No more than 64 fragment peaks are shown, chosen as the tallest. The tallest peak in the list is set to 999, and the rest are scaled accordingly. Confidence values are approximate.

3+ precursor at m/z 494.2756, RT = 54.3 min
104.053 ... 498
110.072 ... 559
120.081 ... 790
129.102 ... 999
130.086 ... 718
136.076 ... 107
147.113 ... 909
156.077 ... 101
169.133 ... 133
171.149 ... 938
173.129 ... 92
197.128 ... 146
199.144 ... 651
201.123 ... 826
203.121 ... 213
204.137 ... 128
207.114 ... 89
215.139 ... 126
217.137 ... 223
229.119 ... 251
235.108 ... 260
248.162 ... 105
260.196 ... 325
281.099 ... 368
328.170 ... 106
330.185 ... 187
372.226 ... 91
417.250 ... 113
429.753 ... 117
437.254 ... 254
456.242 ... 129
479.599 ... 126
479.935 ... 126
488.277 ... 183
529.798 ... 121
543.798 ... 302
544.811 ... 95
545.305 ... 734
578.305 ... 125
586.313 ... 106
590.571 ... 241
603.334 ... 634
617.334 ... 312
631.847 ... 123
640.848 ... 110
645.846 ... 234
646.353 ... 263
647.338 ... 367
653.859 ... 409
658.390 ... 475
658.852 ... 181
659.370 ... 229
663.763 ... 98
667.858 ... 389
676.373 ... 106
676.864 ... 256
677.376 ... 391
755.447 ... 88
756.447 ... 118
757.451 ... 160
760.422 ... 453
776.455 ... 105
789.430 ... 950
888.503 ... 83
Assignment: TSRFLPRPMFTK
Match confidence: 90%
Other candidates: none close
Calculated monoisotopic mass: 1479.8020 Da | Explained intensity: 29% | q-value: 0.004 | Source protein: Glutathione S-transferase Mu 7 (Gstm7, Q80W21) | Residues: 200-211 | Observed mass: 1479.805 Da | Stretches of unproven order: T1-R7, P8-M9
Peak annotations:
y1-18	129.102
y1	147.113
imm(F)	120.081
y1-17	130.086
imm(M)	104.053
b11^2+	667.858
b10^2+	617.334
b9^2+	543.798
precursor-18^3+	488.277
b11-18^2+	658.852
b7^2+	429.753
y2	248.162

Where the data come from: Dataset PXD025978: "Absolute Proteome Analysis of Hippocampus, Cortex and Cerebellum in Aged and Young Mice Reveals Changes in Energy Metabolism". The specimen is from Mus musculus. Sample details: strain: C57BL/10J; extract: SDS lysate, MED FASP LysC and trypsin digest. The digest was prepared with trypsin. MS2 spectra: HCD, acquired on Q Exactive HF.